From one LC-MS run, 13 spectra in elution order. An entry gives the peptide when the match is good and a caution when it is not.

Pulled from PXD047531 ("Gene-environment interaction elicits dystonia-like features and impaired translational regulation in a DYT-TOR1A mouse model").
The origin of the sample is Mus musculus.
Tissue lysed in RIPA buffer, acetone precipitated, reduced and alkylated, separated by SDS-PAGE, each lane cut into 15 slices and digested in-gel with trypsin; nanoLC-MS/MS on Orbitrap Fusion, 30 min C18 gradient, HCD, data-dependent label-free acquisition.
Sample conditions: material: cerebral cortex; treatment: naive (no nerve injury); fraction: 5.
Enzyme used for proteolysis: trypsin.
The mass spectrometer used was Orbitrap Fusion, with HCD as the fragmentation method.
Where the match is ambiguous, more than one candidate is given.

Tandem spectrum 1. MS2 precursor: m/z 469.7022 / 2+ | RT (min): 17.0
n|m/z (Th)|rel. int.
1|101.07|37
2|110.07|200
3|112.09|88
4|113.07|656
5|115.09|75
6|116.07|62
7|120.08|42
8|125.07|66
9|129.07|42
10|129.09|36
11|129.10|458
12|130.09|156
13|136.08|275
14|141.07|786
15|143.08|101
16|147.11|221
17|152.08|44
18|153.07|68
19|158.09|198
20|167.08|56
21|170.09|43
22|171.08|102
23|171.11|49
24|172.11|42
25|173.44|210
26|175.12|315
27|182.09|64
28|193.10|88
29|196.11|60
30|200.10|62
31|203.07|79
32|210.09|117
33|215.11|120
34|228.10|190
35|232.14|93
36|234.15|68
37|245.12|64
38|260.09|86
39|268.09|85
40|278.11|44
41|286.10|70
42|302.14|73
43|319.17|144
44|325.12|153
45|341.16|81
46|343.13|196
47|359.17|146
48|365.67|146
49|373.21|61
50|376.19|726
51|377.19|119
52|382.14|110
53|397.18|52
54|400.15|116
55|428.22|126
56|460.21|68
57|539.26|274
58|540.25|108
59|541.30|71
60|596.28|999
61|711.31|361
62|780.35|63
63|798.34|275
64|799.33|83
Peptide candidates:
1. (+26.02)-GGSDGYGSGR, probable
Cleavages seen: 8 of 9; Species: Mus musculus
Annotation:
112.09	imm R-NH3
113.07	a2
136.08	imm Y
141.07	b2
158.09	y1-NH3
175.12	y1
200.10	a3
203.07	internal SD
210.09	b3-H2O
215.11	y2-NH3
228.10	b3
232.14	y2
260.09	internal GSD
278.11	internal GYG
302.14	y3-NH3
319.17	y3
325.12	b4-H2O
343.13	b4
359.17	y4-NH3
376.19	y4
382.14	b5-H2O
400.15	b5
539.26	y5
596.28	y6
711.31	y7
798.34	y8

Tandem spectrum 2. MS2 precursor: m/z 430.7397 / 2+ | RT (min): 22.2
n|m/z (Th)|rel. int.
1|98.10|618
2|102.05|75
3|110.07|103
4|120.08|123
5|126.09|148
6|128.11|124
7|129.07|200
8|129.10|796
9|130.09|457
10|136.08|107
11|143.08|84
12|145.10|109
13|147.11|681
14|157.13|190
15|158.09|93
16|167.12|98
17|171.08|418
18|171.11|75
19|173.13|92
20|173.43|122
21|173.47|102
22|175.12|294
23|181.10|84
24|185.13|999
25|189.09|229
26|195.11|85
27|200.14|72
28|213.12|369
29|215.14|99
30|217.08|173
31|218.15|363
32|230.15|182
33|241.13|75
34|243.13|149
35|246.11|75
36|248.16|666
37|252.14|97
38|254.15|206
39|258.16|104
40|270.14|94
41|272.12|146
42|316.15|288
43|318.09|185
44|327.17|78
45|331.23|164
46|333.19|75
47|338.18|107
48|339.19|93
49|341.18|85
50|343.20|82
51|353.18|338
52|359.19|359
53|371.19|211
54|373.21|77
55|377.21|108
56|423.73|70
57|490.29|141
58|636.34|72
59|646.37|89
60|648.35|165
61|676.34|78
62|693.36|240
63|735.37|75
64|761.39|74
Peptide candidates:
1. (+26.02)-VSGTLETK, probable
Cleavages seen: 7 of 7; Species: Mus musculus
Annotation:
98.10	a1
102.05	imm E
126.09	b1
129.10	y1-H2O
130.09	y1-NH3
147.11	y1
185.13	a2
195.11	b2-H2O
213.12	b2
215.14	internal TL
230.15	y2-H2O
243.13	internal LE
246.11	internal SGT
248.16	y2
252.14	b3-H2O
270.14	b3
343.20	a4
353.18	b4-H2O
359.19	y3-H2O
371.19	b4
377.21	y3
490.29	y4
648.35	y6

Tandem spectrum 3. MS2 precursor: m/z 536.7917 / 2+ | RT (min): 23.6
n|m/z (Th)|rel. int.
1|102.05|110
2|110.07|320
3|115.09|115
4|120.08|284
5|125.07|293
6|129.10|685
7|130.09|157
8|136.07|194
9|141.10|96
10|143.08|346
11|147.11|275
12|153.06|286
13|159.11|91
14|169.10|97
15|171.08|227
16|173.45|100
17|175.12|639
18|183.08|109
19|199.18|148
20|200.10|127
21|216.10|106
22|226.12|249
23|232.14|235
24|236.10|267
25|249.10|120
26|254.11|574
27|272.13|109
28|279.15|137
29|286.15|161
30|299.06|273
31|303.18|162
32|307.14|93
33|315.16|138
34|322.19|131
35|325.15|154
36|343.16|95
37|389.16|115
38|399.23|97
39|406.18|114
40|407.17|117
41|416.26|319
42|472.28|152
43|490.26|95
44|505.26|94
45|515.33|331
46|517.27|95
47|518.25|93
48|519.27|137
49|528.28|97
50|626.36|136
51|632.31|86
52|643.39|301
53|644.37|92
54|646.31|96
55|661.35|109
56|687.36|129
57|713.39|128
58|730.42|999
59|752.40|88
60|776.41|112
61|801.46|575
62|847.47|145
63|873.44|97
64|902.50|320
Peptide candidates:
1. (+26.02)-GSTASQVLQR, probable
Cleavages seen: 8 of 9; Species: Mus musculus
Annotation:
143.08	a2
153.06	b2-H2O
171.08	b2
175.12	y1
216.10	internal SQ
254.11	b3-H2O
272.13	b3
286.15	y2-NH3
303.18	y2
315.16	a4
325.15	b4-H2O
343.16	b4
399.23	y3-NH3
416.26	y3
515.33	y4
528.28	parent-NH3 2+
626.36	y5-NH3
643.39	y5
713.39	y6-NH3
730.42	y6
801.46	y7
902.50	y8

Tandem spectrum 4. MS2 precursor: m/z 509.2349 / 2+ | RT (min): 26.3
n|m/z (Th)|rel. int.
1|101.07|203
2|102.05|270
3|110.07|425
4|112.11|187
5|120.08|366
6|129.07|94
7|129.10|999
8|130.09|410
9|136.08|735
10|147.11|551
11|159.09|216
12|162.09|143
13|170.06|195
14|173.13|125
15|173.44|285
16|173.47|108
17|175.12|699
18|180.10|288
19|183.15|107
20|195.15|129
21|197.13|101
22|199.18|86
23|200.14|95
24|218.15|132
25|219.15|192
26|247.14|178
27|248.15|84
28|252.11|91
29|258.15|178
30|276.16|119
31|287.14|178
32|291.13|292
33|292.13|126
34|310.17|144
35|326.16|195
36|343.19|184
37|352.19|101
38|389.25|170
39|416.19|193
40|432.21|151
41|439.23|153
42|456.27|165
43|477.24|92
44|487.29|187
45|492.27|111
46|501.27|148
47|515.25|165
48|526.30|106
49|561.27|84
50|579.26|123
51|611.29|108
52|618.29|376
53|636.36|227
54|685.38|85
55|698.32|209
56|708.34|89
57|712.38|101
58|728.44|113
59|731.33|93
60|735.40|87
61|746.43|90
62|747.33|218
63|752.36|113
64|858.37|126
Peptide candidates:
1. (+42.01)-IMEYYEK, probable
Cleavages seen: 5 of 6; Species: Mus musculus
Annotation:
102.05	imm E
129.10	y1-H2O
130.09	y1-NH3
136.08	imm Y
147.11	y1
258.15	y2-H2O
276.16	y2
287.14	b2
416.19	b3
579.26	b4
731.33	y5

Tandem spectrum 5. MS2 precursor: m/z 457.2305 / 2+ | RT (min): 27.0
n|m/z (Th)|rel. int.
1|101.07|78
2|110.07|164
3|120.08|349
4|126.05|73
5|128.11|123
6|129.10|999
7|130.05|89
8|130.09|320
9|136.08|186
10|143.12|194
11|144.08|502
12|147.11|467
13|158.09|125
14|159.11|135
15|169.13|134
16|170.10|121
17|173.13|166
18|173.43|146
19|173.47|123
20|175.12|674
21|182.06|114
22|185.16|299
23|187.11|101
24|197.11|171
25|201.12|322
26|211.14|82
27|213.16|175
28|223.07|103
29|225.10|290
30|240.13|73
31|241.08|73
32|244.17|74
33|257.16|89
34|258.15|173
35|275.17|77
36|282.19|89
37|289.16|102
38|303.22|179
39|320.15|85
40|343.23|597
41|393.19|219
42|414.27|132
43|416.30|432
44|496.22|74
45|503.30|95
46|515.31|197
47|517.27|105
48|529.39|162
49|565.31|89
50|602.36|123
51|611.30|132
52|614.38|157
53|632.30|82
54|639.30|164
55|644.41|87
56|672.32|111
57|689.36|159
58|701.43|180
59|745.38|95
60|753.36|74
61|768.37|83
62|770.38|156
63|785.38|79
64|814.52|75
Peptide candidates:
1. (+26.02)-AAHSYNPK, unlikely
Annotation:
110.07	imm H
129.10	y1-H2O
130.09	y1-NH3
136.08	imm Y
147.11	y1
244.17	y2
393.19	b4
745.38	y6

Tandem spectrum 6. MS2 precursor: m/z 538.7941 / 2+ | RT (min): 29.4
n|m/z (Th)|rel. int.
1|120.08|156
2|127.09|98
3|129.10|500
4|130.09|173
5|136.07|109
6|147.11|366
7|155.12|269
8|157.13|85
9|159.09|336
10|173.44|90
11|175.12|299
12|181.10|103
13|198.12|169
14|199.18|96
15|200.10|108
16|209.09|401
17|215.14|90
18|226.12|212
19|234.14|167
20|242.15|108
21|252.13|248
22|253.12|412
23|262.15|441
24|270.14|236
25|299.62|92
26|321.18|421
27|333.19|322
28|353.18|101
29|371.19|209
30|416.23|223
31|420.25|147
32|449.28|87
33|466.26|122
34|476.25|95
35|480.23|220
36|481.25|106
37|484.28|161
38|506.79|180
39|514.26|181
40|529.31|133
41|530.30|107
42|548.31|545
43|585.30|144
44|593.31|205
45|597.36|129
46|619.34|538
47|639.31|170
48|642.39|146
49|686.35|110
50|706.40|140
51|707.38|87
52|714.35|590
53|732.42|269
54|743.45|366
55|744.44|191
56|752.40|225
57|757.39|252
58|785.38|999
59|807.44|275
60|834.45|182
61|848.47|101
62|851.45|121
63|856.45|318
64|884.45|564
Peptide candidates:
1. (+26.02)-DKTIIM(+15.99)WK, probable
Cleavages seen: 6 of 7; Species: Mus musculus
Annotation:
129.10	y1-H2O
130.09	y1-NH3
147.11	y1
159.09	imm W
242.15	a2
252.13	b2-H2O
253.12	b2-NH3
270.14	b2
333.19	y2
353.18	b3-H2O
371.19	b3
416.23	y3-CH4SO
466.26	b4-H2O
480.23	y3
484.28	b4
506.79	parent-CH4SO 2+
529.31	y4-CH4SO
593.31	y4
597.36	b5
706.40	y5
743.45	y6-CH4SO
807.44	y6

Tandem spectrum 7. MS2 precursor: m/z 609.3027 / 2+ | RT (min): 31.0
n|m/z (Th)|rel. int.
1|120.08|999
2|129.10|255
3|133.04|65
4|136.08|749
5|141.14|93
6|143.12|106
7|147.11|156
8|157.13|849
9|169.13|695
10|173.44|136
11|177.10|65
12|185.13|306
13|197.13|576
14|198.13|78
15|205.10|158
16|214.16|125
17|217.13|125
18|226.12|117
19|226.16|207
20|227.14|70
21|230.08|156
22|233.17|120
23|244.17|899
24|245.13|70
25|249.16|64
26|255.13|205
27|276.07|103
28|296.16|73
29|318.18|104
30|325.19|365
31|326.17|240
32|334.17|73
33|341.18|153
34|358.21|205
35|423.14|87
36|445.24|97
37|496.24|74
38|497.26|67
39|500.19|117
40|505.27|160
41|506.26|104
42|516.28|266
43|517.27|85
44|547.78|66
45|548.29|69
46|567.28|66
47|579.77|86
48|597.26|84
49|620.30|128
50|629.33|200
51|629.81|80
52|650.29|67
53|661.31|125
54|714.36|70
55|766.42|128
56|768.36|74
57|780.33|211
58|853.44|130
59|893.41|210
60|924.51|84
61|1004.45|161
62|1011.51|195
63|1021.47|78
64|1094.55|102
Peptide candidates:
1. (+26.02)-VAQLC(+57.02)DFNPK, probable
Cleavages seen: 8 of 9; Species: Mus musculus
Annotation:
120.08	imm F
129.10	y1-H2O
133.04	imm C(cam)
147.11	y1
169.13	a2
197.13	b2
226.16	y2-H2O
227.14	y2-NH3
244.17	y2
276.07	internal C(+57.02)D
325.19	b3
341.18	y3-NH3
358.21	y3
505.27	y4
620.30	y5
780.33	y6
893.41	y7
1004.45	y8-NH3
1021.47	y8

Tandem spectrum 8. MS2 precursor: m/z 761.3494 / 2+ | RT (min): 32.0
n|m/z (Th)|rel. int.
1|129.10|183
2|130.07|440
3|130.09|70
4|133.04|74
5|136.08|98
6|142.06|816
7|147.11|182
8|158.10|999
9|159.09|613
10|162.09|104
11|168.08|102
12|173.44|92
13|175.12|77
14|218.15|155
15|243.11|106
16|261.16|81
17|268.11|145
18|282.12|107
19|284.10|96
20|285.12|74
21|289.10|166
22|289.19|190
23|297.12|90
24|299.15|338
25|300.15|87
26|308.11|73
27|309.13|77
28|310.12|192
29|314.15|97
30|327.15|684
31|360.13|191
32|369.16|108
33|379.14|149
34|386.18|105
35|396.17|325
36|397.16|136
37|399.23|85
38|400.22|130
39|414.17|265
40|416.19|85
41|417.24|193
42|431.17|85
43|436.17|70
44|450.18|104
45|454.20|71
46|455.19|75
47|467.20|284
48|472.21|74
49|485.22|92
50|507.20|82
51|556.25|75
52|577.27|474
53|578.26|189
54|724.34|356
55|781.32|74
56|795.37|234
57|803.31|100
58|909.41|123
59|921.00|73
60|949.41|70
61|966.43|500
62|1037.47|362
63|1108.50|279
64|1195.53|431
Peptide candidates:
1. (+26.02)-NWSAAGNAFC(+57.02)QAAK, likely
Annotation:
129.10	y1-H2O
130.09	y1-NH3
133.04	imm C(cam)
147.11	y1
159.09	imm W
218.15	y2
243.11	internal AGN
289.19	y3
299.15	a2
308.11	internal FC(+57.02)
309.13	b2-H2O
310.12	b2-NH3
314.15	internal AAGN
327.15	b2
360.13	internal C(+57.02)QA
379.14	internal AFC(+57.02)
386.18	a3
396.17	b3-H2O
400.22	y4-NH3
414.17	b3
416.19	internal WSAA
417.24	y4
431.17	internal C(+57.02)QAA
467.20	b4-H2O
485.22	b4
507.20	internal AFC(+57.02)Q
556.25	b5
577.27	y5
724.34	y6
781.32	b8-NH3
795.37	y7
909.41	y8
949.41	y9-NH3
966.43	y9
1037.47	y10
1108.50	y11
1195.53	y12

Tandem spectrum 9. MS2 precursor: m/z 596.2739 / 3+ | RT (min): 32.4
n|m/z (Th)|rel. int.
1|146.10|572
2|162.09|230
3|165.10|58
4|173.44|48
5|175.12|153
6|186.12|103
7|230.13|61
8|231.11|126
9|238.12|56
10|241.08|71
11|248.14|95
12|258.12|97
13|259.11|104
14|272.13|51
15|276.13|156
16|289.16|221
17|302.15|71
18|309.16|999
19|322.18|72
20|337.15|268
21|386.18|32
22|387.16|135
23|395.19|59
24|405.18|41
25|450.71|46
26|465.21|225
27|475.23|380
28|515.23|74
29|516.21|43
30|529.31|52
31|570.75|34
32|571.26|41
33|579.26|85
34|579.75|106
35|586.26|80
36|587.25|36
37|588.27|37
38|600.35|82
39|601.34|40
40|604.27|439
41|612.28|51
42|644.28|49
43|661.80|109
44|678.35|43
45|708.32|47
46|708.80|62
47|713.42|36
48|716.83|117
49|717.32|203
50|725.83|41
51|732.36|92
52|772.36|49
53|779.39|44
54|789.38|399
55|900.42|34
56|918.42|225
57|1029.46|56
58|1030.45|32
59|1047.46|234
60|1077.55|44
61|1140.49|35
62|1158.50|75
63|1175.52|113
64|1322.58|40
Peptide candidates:
1. (+26.02)-YFQFQEEGKEGENR, probable
Cleavages seen: 11 of 13; Species: Mus musculus
Annotation:
162.09	a1
175.12	y1
186.12	internal GK
248.14	internal FQ-CO
272.13	y2-NH3
276.13	internal FQ
289.16	y2
309.16	a2
337.15	b2
395.19	y7 2+
450.71	y8-H2O 2+
465.21	b3
475.23	y4
515.23	y9-H2O 2+
579.26	y10-H2O 2+
579.75	y10-NH3 2+
586.26	y5-H2O
588.27	y10 2+
604.27	y5
612.28	b4
661.80	y11 2+
716.83	y12-H2O 2+
717.32	y12-NH3 2+
725.83	y12 2+
732.36	y6
772.36	y7-NH3
789.38	y7
900.42	y8-H2O
918.42	y8
1029.46	y9-H2O
1030.45	y9-NH3
1047.46	y9
1158.50	y10-NH3
1175.52	y10

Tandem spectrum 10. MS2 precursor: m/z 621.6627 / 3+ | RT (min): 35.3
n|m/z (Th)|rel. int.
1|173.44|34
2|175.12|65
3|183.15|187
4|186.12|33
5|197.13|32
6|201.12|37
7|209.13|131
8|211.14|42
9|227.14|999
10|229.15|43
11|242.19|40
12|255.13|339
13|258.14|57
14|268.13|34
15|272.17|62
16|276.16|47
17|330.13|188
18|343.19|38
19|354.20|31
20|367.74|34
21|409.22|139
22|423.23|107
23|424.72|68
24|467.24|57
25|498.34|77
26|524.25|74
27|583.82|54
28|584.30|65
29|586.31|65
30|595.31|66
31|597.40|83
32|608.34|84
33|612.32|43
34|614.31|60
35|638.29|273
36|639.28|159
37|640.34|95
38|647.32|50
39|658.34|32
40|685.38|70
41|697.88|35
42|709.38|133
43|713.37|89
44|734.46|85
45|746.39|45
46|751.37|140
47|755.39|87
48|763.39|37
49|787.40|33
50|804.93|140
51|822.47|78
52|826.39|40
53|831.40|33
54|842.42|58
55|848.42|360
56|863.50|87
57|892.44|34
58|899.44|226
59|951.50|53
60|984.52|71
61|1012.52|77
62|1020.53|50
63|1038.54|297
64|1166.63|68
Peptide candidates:
1. (+26.02)-DLVDDLKSELTGKFEK, probable
Cleavages seen: 11 of 15; Species: Mus musculus
Annotation:
186.12	internal GK
227.14	a2
242.19	internal LK
255.13	b2
258.14	y2-H2O
276.16	y2
330.13	internal VDD
354.20	b3
423.23	y3
583.82	y10 2+
608.34	y5
697.88	y12 2+
709.38	y6
746.39	y13-H2O 2+
755.39	y13 2+
804.93	y14 2+
822.47	y7
951.50	y8
1020.53	y9-H2O
1038.54	y9
1166.63	y10

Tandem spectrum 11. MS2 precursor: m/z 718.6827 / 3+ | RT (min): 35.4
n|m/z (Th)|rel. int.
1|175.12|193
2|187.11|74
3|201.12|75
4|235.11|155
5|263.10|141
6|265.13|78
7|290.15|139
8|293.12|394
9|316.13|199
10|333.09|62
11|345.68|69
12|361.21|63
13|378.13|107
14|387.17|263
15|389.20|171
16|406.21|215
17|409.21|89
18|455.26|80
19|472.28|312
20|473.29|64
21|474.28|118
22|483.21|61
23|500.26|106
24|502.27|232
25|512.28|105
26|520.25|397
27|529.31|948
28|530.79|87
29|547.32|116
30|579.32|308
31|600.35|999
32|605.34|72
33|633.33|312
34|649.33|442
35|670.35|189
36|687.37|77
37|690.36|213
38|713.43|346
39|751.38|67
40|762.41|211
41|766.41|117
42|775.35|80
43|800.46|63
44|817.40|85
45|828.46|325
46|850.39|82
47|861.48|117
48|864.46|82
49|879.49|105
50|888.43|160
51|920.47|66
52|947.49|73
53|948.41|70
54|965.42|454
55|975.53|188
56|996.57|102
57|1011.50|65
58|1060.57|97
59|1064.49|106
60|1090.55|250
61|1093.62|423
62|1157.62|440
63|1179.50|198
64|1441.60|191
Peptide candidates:
1. (+26.02)-EHINLGC(+57.02)DVDFDIAGPSIR, probable
Cleavages seen: 14 of 18; Species: Mus musculus
Annotation:
175.12	y1
201.12	internal SI
235.11	internal DF-CO
263.10	internal DF
265.13	a2
293.12	b2
333.09	internal GC(+57.02)D
345.68	b6 2+
378.13	internal DFD
406.21	b3
455.26	y4-NH3
483.21	b8 2+
512.28	y5-NH3
520.25	b4
529.31	y5
600.35	y6
605.34	a5
633.33	b5
690.36	b6
713.43	y7
828.46	y8
850.39	b7
965.42	b8
975.53	y9
1064.49	b9
1090.55	y10
1179.50	b10
1441.60	b12

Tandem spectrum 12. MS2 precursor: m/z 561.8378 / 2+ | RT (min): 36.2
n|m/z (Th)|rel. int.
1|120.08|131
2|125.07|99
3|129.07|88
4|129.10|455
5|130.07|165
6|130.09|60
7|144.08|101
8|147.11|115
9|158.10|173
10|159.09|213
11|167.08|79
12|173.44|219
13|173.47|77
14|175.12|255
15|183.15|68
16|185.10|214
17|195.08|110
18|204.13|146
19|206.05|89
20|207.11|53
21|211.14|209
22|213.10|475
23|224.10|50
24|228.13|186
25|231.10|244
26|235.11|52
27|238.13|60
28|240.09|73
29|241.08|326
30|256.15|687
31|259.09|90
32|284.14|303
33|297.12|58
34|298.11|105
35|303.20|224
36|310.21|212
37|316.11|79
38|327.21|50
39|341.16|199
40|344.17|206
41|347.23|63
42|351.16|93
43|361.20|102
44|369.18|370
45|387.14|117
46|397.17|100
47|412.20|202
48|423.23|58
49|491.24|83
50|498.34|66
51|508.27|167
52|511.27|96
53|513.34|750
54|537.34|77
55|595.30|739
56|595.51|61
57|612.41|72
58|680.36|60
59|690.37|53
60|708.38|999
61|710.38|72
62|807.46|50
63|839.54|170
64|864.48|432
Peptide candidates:
1. (+26.02)-AWGAVVPLVGK, probable
Cleavages seen: 8 of 10; Species: Mus musculus
Annotation:
129.10	y1-H2O
130.09	y1-NH3
147.11	y1
159.09	imm W
204.13	y2
228.13	internal GAV
256.15	a2
284.14	b2
303.20	y3
310.21	internal VPL
341.16	b3
412.20	b4
511.27	b5
513.34	y5
612.41	y6
839.54	y9

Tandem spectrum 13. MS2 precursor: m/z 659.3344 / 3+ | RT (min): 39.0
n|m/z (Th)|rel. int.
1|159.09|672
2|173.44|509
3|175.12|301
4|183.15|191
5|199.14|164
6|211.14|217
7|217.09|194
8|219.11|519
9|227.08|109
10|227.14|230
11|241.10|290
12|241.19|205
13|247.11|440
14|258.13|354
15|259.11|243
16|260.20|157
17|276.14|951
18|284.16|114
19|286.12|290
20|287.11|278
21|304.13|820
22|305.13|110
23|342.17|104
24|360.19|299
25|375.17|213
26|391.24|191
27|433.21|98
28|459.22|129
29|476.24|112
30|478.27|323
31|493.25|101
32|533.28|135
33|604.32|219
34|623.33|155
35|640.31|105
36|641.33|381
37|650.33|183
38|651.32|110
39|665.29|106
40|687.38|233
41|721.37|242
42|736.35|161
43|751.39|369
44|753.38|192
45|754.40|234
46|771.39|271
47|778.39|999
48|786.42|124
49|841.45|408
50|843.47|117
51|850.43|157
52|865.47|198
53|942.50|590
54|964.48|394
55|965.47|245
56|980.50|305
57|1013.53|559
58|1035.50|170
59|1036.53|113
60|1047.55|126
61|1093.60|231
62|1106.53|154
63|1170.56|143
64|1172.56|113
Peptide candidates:
1. TN(+0.98)GSSPLLVAAWGAC(+57.02)TLTR, probable
Cleavages seen: 8 of 18; Species: Mus musculus
Annotation:
159.09	imm W
175.12	y1
375.17	internal C(+57.02)TL
650.33	y5
721.37	y6
753.38	b8-H2O
771.39	b8
778.39	y7
964.48	y8
1035.50	y9
1106.53	y10